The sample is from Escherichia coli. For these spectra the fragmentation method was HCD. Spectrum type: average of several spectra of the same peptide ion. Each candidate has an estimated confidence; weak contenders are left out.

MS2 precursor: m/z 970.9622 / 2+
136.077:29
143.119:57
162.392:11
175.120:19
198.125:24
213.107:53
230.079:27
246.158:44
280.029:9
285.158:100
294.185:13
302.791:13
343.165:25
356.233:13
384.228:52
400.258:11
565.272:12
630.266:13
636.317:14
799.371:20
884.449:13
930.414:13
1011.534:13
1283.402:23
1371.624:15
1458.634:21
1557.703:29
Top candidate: [+57.0215]-LNVVDCGD[+57.0215]LVYAFGDAR
Probability correct: 0.55
Could also be: [+57.0215]-LNVVD[+57.0215]CGDLVYAFGDAR [0.45]
The fragments leave the site open.
From protein: Agmatinase (speB, P60651)
Residues: 83-99
Identified fragments for the first candidate: {"285.158": "b2", "143.119": "a1", "384.228": "b3", "246.158": "y2", "136.077": "Imm-Y", "1557.703": "y14", "230.079": "internal GD[+57.0215]", "343.165": "internal GD[+57.0215]L", "1458.634": "y13", "799.371": "y7", "175.120": "y1", "636.317": "y6", "1011.534": "y9", "930.414": "b8", "356.233": "a3", "565.272": "y5"}